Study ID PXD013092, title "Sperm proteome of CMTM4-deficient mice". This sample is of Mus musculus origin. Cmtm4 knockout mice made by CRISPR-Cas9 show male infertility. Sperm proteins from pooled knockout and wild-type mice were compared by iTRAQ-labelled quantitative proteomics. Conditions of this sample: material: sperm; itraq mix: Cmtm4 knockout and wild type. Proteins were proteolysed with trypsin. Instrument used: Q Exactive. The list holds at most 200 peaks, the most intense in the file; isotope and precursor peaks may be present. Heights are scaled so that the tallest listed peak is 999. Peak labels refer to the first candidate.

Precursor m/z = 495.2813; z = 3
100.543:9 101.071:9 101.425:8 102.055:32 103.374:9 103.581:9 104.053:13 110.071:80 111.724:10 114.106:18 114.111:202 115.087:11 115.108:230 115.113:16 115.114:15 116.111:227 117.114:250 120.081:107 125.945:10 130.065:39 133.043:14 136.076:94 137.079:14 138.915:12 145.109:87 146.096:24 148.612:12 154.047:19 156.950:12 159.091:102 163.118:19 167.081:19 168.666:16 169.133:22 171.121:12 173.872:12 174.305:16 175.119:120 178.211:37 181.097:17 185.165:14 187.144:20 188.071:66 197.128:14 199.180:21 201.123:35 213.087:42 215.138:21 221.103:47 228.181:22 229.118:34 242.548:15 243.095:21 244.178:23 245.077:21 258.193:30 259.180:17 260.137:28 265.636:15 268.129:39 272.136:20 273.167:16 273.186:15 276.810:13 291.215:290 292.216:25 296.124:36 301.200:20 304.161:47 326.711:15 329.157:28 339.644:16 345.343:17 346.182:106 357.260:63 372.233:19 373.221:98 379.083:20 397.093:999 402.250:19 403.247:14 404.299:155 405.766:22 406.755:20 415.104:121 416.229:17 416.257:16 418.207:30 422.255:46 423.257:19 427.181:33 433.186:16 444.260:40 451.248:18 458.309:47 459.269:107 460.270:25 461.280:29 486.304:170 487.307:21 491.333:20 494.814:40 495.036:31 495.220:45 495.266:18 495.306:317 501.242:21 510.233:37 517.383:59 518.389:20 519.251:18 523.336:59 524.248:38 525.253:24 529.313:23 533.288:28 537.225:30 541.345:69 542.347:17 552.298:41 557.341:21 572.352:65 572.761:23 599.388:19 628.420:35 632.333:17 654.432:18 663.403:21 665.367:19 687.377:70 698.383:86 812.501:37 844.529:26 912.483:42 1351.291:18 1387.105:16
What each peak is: 114.106 [reporter ion] | 114.111 [reporter ion] | 115.108 [reporter ion] | 115.113 [reporter ion] | 115.114 [reporter ion] | 116.111 [reporter ion] | 117.114 [reporter ion] | 145.109 [tag ion] | 175.119 [y1+] | 260.137 [b1+] | 272.136 [y2-NH3+] | 329.157 [y3-NH3+] | 346.182 [y3+] | 373.221 [b2+] | 451.248 [y8++] | 458.309 [a3+] | 459.269 [y4+] | 460.270 [y4+ 13C] | 486.304 [b3+] | 487.307 [b3+ 13C] | 572.352 [y5+] | 687.377 [y6+] | 698.383 [b5+] | 912.483 [b7+]
Putative peptide: [iTRAQ4plex]-DLLPDVN[Deamidated]IIGNR
Estimated confidence: very high
Mods: an iTRAQ 4-plex tag on the N-terminus and deamidation on N7 | Molecular formula: C62[13C]3H110N17[15N]O21 | Precursor error: +3.8 ppm | Backbone bonds with an ion: 10 of 11 | Source protein: Disintegrin and metalloproteinase domain-containing protein 7 (Adam7, O35227) | Position in protein: 321-332 | Organism: Mus musculus | Order taken from the database: G10-N11